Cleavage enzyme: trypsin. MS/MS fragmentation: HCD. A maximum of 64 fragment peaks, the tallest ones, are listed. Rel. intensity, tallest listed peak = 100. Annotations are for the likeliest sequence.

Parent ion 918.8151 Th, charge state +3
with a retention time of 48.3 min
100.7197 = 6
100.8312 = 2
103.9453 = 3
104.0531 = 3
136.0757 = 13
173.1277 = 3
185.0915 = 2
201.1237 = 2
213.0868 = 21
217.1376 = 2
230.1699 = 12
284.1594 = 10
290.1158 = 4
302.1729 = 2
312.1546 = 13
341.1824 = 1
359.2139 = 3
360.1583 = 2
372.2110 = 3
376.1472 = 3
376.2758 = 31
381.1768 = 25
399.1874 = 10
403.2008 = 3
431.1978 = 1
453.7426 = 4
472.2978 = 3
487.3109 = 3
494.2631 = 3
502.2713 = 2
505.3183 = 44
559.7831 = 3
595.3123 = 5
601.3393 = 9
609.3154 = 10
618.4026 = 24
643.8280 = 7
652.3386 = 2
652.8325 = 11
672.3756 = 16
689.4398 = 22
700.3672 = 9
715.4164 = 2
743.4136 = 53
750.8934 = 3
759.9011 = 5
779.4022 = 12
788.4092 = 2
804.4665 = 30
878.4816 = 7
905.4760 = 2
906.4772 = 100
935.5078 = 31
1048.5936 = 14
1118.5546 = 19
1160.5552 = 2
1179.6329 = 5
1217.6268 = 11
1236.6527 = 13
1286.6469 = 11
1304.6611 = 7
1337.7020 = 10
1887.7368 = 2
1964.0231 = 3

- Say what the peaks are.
  376.2758: y(1); 505.3183: y(2); 618.4026: y(3); 689.4398: y(4); 804.4665: y(5); 935.5078: y(6); 1048.5936: y(7); 1179.6329: y(8); 1236.6527: y(9); 1337.7020: y(10); 359.2139: b(1); 472.2978: b(2); 601.3393: b(3); 672.3756: b(4); 743.4136: b(5); 906.4772: b(6); 1118.5546: b(8); 1217.6268: b(9); 1304.6611: b(10); 487.3109: y(2)-18; 1286.6469: b(10)-18; 715.4164: a(5); 878.4816: a(6); 173.1277: int. SI-28; 185.0915: int. PD-28; 201.1237: int. SI; 213.0868: int. PD; 284.1594: int. SIT-18; 290.1158: int. TGM; 302.1729: int. SIT; 312.1546: int. PDV; 360.1583: int. LMD; 376.1472: int. YPD; 399.1874: int. PDVS; 403.2008: int. AAYP; 431.1978: int. LMDA; 104.0531: M immonium; 136.0757: Y immonium; 230.1699: tag ion

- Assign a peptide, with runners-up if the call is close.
  (tmt)-EIEAAYPDVSITGMLMDAIEK(tmt)
Assignment confidence: fairly high

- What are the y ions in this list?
  y1, y2, y3, y4, y5, y6, y7, y8, y9 and y10.

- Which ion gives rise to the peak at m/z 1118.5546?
  The peak at m/z 1118.5546 comes from b(8), that is, the first 8 residues (EIEAAYPD), charge 1+.